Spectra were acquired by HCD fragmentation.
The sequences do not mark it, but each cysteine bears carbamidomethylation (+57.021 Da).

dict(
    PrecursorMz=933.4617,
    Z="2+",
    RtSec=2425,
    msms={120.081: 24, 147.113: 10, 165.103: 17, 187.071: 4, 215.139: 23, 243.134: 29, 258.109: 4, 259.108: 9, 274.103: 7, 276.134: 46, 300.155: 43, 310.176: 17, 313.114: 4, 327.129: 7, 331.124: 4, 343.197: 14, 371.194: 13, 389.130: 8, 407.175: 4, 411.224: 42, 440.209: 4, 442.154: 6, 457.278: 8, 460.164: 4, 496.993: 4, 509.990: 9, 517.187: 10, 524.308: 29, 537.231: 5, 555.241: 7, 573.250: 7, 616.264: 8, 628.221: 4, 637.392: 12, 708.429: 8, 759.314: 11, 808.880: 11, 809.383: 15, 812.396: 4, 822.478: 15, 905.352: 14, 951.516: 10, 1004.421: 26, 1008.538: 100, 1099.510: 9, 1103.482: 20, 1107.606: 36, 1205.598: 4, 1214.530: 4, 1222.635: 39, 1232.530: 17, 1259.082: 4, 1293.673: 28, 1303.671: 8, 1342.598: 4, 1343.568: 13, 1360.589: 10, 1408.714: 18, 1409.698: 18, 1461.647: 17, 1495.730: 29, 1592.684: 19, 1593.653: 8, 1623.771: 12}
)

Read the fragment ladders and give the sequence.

Precursor m/z 933.4617 at 2+ works out to 1864.909 Da neutral mass.

Stepping through the y ions from the C-terminus, beginning from water plus a proton (19.018):
y1 147.113: +128.095 = K
y2 310.176: +163.063 = Y
y3 411.224: +101.048 = T
y4 524.308: +113.084 = L/I
y5 637.392: +113.084 = L/I
y6 708.429: +71.037 = A
y7 822.478: +114.049 = N
y8 951.516: +129.038 = E
y9 1008.538: +57.022 = G
y10 1107.606: +99.068 = V
y11 1222.635: +115.029 = D
y12 1293.673: +71.038 = A
y13 1408.714: +115.041 = D
y14 1495.730: +87.016 = S
y 1623.771: +128.041 = maybe Q, or A + G; order not shown
The gap from the last y ion to the whole peptide (MH+) is 242.15, which corresponds to maybe E + L/I, or K + N; order not shown

The b-ion series, read from the N-terminus, with a start of 1.007 (one proton):
b2 243.134: +242.127 = maybe E + L/I, or K + N; order not shown
b3 300.155: +57.021 = G
b4 371.194: +71.039 = A
b6 573.250: +202.056 = maybe D + S; order not shown
b 759.314: +186.064 = maybe W, or A + D, or E + G; order not shown
b 1342.598: +583.284 = a gap that this step does not resolve

Reading, N- to C-terminus: {242.127}GASDADVGENALLTYK (unresolved stretches are given as masses). L stands for leucine or isoleucine, which have the same mass.

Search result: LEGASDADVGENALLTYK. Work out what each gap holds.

LE accounts for the 242.127 gap (calc. 242.127).
Whole peptide: calculated 1864.905 Da, measured 1864.909.

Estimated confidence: 0.99
Interpreted peaks: 147.113 = y1 +K, 310.176 = y2 +Y, 411.224 = y3 +T, 524.308 = y4 +L, 637.392 = y5 +L, 708.429 = y6 +A, 822.478 = y7 +N, 951.516 = y8 +E, 1008.538 = y9 +G, 1107.606 = y10 +V, 1222.635 = y11 +D, 1293.673 = y12 +A, 1408.714 = y13 +D, 1495.730 = y14 +S, 1623.771 = y16 +GA, 812.396 = y16^2, 243.134 = b2 +LE, 300.155 = b3 +G, 371.194 = b4 +A, 573.250 = b6 +SD, 759.314 = b8 +AD, 1342.598 = b14, 1205.598 = y11-NH3, 440.209 = b5-H2O, 555.241 = b6-H2O, 215.139 = a2, 343.197 = a4, 187.071 = int(EG), 258.109 = int(EGA), 274.103 = int(ASD), 331.124 = int(GASD), 389.130 = int(SDAD)